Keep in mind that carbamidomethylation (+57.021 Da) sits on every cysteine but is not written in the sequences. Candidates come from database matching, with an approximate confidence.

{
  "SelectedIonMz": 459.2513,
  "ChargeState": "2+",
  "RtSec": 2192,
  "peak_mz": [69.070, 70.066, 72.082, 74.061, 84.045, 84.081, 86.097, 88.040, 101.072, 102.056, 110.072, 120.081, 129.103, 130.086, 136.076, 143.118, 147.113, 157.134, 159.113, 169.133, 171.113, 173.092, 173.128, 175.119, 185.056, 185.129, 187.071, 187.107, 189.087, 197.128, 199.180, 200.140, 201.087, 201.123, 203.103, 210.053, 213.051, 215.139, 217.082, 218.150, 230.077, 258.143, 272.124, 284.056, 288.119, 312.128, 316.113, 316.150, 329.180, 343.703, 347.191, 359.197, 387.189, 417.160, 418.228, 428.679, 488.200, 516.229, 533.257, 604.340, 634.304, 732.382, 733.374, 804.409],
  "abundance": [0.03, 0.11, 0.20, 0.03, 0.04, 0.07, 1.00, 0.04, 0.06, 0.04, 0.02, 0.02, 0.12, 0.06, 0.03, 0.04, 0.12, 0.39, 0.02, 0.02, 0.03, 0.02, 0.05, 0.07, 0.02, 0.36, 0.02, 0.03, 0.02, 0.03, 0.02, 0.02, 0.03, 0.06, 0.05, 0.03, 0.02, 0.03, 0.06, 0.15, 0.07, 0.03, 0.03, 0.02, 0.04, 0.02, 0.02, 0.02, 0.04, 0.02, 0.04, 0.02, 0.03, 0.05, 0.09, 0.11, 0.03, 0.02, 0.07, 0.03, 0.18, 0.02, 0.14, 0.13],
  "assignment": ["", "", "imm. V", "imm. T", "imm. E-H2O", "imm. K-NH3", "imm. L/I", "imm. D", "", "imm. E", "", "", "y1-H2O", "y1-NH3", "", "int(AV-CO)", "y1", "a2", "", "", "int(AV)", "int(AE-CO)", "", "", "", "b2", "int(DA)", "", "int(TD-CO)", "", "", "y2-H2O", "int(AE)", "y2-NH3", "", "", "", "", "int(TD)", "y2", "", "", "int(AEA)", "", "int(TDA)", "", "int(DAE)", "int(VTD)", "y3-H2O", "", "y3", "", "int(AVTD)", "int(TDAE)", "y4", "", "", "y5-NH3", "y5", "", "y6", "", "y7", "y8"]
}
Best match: IAVTDAEAK
Confidence: 99%
Elemental formula: C39H68N10O15 | Precursor mass error: +1.6 ppm | Intensity explained: 79% | Backbone bonds with an ion: 8 of 8 | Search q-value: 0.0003 | From protein: E1 ubiquitin-activating enzyme (uba-1, Q27481) | Location: 857-865 | Protein's organism: Caenorhabditis elegans | Measured neutral mass: 916.488 Da | Order not shown by the fragments: none

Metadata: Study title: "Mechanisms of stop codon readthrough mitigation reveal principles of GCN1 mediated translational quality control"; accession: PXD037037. The study's record names Caenorhabditis elegans and Homo sapiens. Protein cleavage by trypsin. The spectra come from Q Exactive HF, and fragmentation was by HCD.